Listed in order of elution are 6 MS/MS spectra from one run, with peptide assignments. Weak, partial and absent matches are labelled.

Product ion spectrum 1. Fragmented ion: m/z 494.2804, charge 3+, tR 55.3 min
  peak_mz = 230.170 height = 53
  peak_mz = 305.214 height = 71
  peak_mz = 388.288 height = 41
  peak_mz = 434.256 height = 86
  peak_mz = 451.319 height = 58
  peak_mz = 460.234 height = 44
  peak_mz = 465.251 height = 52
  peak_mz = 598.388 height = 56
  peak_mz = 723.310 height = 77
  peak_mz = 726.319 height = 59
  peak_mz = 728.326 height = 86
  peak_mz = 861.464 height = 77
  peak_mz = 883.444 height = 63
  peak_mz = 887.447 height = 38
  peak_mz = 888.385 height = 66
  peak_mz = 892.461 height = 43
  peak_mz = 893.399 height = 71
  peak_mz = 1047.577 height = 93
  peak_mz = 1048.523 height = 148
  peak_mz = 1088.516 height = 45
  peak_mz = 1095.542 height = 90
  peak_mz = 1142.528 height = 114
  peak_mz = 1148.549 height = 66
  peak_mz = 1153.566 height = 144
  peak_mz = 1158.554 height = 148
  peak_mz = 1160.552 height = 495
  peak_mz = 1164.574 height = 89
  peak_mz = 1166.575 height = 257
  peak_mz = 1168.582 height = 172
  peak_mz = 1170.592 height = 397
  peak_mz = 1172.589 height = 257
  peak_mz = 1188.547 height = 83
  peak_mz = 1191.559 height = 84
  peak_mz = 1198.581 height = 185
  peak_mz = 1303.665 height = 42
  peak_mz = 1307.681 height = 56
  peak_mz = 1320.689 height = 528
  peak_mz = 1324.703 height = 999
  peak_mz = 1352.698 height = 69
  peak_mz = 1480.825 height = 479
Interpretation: [TMTpro]-EIAQDFK[TMTpro] plus a sodium ion in place of a proton (+21.982 Da), site not determined
Match probability: 0.25
Alternatives: none of these, 0.75
Precursor neutral mass: 1479.819 Da
Fragment assignments:
305.21,intact tag
434.26,b1
451.32,y1
598.39,y2
883.44,b5
1047.58,y6
1480.83,prec

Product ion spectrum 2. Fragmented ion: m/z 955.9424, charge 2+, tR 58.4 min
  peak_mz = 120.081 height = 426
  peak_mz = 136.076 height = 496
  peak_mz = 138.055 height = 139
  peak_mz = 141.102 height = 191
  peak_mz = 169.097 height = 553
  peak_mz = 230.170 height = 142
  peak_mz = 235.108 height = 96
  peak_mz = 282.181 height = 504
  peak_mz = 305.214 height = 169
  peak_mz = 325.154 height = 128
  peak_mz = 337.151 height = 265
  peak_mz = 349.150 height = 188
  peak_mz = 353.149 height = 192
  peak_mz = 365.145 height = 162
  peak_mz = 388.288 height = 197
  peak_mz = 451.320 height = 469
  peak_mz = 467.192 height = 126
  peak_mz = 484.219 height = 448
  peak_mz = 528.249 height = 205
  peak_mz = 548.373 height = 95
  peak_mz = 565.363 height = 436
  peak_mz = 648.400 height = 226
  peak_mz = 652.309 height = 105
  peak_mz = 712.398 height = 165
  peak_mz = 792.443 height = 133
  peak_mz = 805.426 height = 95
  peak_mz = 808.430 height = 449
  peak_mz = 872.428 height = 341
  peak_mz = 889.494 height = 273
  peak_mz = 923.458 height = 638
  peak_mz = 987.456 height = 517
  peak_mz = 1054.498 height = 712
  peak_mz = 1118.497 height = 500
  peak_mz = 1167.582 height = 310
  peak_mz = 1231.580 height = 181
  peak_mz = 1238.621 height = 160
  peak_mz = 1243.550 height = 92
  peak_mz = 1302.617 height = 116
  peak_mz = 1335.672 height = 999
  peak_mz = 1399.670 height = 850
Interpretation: FSGGYPALMDC[Carbamidomethyl]M[Oxidation]NK[TMTpro]
Match probability: 0.99
Calculated mass: 1909.8697 Da; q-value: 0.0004; Protein: Nipsnap homolog 1 (Nipsnap1, A0A8I6ALY8); Organism: Rattus norvegicus; Precursor neutral mass: 1909.870 Da
Fragment assignments:
120.08,imm F
136.08,imm Y
235.11,b2
282.18,int PAL
305.21,intact tag
349.15,b4
365.15,int SGGY
451.32,y1
528.25,int PALMD
565.36,y2
648.40,y3-64
712.40,y3
808.43,y4-64
872.43,y4
923.46,y5-64
987.46,y5
1054.50,y6-64
1118.50,y6
1167.58,y7-64
1231.58,y7
1238.62,y8-64
1302.62,y8
1335.67,y9-64
1399.67,y9

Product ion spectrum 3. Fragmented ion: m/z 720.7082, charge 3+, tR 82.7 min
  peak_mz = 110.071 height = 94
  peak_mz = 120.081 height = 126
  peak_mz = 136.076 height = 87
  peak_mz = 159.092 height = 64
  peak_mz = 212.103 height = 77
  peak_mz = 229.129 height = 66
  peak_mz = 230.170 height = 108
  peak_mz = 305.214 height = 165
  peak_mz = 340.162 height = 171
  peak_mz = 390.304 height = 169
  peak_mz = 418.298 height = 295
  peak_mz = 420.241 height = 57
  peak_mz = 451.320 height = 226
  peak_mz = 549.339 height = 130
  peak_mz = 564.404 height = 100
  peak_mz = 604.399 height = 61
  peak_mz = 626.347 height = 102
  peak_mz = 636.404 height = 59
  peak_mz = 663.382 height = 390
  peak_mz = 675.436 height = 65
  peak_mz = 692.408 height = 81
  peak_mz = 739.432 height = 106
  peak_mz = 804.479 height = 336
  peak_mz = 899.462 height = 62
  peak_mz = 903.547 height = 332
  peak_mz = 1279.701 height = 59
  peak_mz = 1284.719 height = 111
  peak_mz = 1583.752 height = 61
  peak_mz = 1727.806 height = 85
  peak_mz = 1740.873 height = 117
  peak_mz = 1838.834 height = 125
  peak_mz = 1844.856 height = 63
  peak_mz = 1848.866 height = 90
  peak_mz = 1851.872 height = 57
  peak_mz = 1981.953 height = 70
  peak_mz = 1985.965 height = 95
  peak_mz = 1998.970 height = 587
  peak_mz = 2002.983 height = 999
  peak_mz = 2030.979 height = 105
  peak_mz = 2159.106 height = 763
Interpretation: no peptide assigned
Precursor neutral mass: 2159.103 Da

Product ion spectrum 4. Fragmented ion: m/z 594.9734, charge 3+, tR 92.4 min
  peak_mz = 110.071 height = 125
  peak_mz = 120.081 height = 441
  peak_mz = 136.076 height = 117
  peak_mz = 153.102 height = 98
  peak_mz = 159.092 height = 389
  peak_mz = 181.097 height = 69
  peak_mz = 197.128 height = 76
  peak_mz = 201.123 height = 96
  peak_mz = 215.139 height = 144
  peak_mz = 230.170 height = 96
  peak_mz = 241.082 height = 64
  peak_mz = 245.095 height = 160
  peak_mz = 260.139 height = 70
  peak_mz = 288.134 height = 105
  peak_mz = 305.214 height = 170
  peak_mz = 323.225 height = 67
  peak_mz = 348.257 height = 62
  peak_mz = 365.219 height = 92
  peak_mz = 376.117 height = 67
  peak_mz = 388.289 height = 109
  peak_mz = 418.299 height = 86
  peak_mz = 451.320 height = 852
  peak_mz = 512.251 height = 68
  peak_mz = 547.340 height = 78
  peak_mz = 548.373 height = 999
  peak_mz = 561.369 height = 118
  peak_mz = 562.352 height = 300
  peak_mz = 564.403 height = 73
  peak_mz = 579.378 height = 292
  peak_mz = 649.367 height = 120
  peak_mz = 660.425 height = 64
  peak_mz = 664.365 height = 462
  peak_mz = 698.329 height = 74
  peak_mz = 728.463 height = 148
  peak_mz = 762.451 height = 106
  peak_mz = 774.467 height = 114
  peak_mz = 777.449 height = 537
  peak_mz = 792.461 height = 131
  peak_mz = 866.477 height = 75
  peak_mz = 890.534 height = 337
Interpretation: ELWTWMEDLQK[TMTpro]
Match probability: 0.60
Alternatives: none of these, 0.40
Precursor neutral mass: 1781.898 Da
Fragment assignments:
159.09,imm W
215.14,a2
305.21,intact tag
376.12,int MED
451.32,y1
512.25,b4-18
561.37,y2-18
562.35,y2-17
579.38,y2
698.33,b5-18

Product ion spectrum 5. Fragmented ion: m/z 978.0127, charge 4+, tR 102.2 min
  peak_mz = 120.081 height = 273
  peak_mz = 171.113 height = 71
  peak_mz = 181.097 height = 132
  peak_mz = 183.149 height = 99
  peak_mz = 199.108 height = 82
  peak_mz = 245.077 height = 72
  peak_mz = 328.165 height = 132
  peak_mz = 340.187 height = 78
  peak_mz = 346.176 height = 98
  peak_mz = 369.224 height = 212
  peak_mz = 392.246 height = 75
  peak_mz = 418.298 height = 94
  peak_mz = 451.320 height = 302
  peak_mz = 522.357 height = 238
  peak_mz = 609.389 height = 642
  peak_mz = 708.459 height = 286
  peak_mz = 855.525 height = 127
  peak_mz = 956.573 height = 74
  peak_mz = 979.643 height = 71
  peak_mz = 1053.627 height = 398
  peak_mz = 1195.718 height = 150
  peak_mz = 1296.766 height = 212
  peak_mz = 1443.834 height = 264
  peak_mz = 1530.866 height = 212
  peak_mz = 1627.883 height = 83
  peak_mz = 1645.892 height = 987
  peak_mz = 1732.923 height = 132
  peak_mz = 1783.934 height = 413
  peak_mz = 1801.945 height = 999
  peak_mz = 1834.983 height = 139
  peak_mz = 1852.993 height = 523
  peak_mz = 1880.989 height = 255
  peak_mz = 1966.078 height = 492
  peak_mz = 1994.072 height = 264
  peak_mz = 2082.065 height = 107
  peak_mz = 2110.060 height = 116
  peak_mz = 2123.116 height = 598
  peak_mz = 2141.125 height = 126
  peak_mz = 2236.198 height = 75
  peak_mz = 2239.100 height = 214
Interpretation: [TMTpro]-IK[TMTpro]ESETFSDSS[Phospho]PIEIIDEFPTFVSAK[TMTpro]
Match probability: 0.95
Calculated mass: 3908.0206 Da; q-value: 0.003; Protein: Reticulon-4 (Rtn4, Q9JK11); Organism: Rattus norvegicus; Precursor neutral mass: 3908.022 Da
Fragment assignments:
120.08,imm F
171.11,int PT-28
181.10,int PT-18
199.11,int PT
245.08,int DE
328.17,int FPT-18
340.19,int PIE
346.18,int FPT
418.30,b1
451.32,y1
522.36,y2
609.39,y3
708.46,y4
855.53,y5
956.57,y6
979.64,b3
1053.63,y7
1195.72,b5
1296.77,b6
1443.83,b7
1530.87,b8
1627.88,b9-18
1645.89,b9
1732.92,b10
1801.95,b11-98
2082.07,a13
2110.06,b13
2141.13,b14-98
2239.10,b14

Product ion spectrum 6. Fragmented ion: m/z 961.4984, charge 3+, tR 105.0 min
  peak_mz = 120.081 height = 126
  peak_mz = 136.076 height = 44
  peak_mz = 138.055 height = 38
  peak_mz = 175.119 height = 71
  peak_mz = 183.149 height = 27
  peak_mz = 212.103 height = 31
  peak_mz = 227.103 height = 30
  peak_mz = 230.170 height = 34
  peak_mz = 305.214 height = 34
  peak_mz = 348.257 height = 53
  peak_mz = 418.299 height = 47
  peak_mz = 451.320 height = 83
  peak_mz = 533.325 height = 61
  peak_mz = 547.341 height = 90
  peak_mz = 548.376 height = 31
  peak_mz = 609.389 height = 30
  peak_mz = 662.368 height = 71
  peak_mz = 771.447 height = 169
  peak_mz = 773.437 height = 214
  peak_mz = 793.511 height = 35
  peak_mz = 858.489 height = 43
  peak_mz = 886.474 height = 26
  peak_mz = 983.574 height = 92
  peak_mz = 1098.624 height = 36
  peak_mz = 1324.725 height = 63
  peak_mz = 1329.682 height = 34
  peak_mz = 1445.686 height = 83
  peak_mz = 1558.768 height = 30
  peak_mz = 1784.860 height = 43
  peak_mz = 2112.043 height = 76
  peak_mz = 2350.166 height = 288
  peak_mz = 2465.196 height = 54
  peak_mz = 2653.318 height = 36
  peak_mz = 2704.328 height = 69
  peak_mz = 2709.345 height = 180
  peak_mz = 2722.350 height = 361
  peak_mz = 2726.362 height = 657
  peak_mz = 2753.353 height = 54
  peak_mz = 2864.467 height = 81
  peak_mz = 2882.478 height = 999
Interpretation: [TMTpro]-LDLGNNEFSELPEVLDQIQNLR + a sodium ion in place of a proton (+21.982 Da) (site open)
Match probability: 0.40
Alternatives: none of these, 0.60
Precursor neutral mass: 2881.473 Da
Fragment assignments:
120.08,imm F
175.12,y1
305.21,intact tag
418.30,b1
533.33,b2
771.45,y6
886.47,y7
1098.62,y9
1324.73,y11
1445.69,b10
1558.77,b11
1784.86,b13
2112.04,b16
2350.17,y20
2465.20,y21
2882.48,prec

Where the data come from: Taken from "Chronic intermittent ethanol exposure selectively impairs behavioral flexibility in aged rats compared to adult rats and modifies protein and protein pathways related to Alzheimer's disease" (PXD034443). Organism(s): Rattus norvegicus. Recorded for this sample: material: hippocampus; time: young adult (8 weeks old at start); tmt mix: ethanol gavage and water gavage rats; fraction: 23. Protease used: trypsin. Instrument = Q Exactive HF.